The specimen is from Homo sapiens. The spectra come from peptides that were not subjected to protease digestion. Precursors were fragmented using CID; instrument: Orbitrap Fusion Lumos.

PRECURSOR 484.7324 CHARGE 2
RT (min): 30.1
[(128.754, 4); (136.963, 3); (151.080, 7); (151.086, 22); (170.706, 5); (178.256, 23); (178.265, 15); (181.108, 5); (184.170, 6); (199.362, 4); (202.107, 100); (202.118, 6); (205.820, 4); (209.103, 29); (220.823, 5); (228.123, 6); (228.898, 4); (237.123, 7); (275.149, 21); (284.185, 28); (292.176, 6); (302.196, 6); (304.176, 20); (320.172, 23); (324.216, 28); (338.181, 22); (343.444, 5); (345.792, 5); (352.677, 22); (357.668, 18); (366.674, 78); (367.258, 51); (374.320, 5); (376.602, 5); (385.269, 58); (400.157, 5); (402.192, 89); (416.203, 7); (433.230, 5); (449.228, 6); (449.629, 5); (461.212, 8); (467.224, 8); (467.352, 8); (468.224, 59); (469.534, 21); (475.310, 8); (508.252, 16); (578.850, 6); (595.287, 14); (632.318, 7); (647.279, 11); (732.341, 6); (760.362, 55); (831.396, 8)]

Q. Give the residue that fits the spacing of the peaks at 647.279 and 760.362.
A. Here the gap is 113.083, a match for leucine or isoleucine (L/I) with its residue mass of 113.084.

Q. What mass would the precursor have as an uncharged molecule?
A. 967.450 Da, calculated as (m/z − 1.00728) × 2.

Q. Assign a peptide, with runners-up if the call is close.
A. HALGESHAF (confidence 99%)

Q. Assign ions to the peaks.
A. 237.123 is y2; 461.212 is y4; 647.279 is y6; 760.362 is y7; 831.396 is y8; 416.203 is y8^2; 209.103 is b2; 508.252 is b5; 595.287 is b6; 732.341 is b7; 366.674 is b7^2; 402.192 is b8^2; 304.176 is b3-H2O; 357.668 is b7-H2O^2; 181.108 is a2

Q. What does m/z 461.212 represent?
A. Identity of m/z 461.212: y4 - the last 4 residues (SHAF), charge 1+.

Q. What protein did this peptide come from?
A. Constitutive coactivator of PPAR-gamma-like protein 2 (FAM120C, Q9NX05), residues 473 to 481.

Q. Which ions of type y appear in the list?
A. y2, y4, y6, y7 and y8.